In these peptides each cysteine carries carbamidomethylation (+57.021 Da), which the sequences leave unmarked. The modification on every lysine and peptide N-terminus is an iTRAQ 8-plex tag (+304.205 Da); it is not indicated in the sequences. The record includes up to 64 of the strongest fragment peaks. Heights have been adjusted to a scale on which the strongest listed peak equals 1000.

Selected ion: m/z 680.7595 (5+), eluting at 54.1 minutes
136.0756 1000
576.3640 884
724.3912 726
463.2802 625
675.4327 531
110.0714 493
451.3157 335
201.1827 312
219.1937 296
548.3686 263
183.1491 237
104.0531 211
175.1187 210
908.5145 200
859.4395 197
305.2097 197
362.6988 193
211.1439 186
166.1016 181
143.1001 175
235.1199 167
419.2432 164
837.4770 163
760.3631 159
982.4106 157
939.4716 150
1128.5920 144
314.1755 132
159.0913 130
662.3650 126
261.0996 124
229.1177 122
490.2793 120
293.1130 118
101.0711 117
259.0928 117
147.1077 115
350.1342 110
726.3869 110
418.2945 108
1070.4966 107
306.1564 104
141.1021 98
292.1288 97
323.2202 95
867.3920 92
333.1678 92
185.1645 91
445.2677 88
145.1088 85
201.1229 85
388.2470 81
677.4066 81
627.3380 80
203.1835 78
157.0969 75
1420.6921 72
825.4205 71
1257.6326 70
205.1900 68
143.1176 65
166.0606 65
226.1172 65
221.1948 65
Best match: TGIVLDSGDGVTHNVPIYEGYALPHAIMR
Conf.: 0.99
Modified residues: only the fixed ones
Chemical formula: C145[13C]7H239N40[15N]O45S
Theoretical neutral mass: 3398.7600 Da
Matched intensity: 65%
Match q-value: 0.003
Order not fixed by the main ion series: T1-G2, L5-I17, G20-Y21
Labelled peaks: M immonium at 104.0531, H immonium at 110.0714, Y immonium at 136.0756, internal GV at 157.0969, y1 at 175.1187, internal PI-CO at 183.1491, internal VT at 201.1229, internal PI at 211.1439, internal LD at 229.1177, internal PH at 235.1199, internal GYA at 292.1288, internal YE at 293.1130, tag ion at 305.2097, y2 at 306.1564, y5^2 at 314.1755, internal YEG at 350.1342, y6^2 at 362.6988, y3 at 419.2432, b2-H2O at 445.2677, b2 at 463.2802, y4 at 490.2793, a3 at 548.3686, b3 at 576.3640, y5 at 627.3380, b4 at 675.4327, y6 at 724.3912, y7 at 837.4770, y8 at 908.5145, y10 at 1128.5920, y11 at 1257.6326, y12 at 1420.6921

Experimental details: The digestion used trypsin. Measurements were performed with Q Exactive as the instrument.